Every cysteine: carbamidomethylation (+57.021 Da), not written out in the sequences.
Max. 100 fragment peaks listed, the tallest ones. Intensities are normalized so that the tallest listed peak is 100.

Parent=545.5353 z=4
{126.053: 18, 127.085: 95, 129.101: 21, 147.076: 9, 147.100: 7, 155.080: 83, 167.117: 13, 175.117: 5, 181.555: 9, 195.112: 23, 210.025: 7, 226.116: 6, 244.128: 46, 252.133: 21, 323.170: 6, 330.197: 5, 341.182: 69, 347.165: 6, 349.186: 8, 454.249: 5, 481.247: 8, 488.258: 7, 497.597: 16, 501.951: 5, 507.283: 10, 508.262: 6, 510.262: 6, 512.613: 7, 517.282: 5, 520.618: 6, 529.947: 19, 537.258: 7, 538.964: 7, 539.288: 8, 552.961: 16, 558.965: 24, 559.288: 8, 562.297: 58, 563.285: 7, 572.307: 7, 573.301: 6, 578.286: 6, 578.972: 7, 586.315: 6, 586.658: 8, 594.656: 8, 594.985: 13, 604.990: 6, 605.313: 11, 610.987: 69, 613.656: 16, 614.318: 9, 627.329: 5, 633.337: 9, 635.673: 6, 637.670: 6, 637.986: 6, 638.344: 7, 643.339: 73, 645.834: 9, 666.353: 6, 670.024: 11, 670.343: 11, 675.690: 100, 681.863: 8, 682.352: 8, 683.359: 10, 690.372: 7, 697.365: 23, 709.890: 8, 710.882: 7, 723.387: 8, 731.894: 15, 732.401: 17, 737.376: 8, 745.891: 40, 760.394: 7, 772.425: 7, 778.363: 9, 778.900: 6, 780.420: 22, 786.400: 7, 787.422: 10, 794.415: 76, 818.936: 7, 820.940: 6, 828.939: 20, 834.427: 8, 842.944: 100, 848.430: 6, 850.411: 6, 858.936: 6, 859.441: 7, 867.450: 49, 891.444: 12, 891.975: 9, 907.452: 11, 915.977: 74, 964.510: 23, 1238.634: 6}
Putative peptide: GPPPPPQGGRPHRPPQGQPPQ
Assignment confidence: confident, 99%
Modified residues: none; Matched intensity: 47%; Bonds covered: 10 of 20; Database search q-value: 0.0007; Neutral mass: 2178.112 Da
Marked peaks: 675.690 (y19+++); 127.085 (a2); 155.080 (b2); 915.977 (y17++); 643.339 (y18+++); 610.987 (y17+++); 341.182 (y3); 867.450 (y16++); 244.128 (y2); 195.112 (internal PP); 964.510 (y18++); 252.133 (b3); 613.656 (b18+++); 167.117 (internal PP-CO); 907.452 (y17-NH3++); 147.076 (y1); 349.186 (b4); 859.441 (y16-NH3++ isotope); 818.936 (y15++); 226.116 (y2-H2O); 1238.634 (y11); 323.170 (y3-H2O); 858.936 (y16-NH3++); 848.430 (y8); 666.353 (b13++)

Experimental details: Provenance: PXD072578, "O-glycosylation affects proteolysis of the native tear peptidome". Derived from Homo sapiens. Sample details: material: tear fluid; extract: endogenous peptides (10 kDa filtrate). The peptides were not produced by a protease digestion step. Recorded with HCD fragmentation (instrument: Orbitrap Eclipse).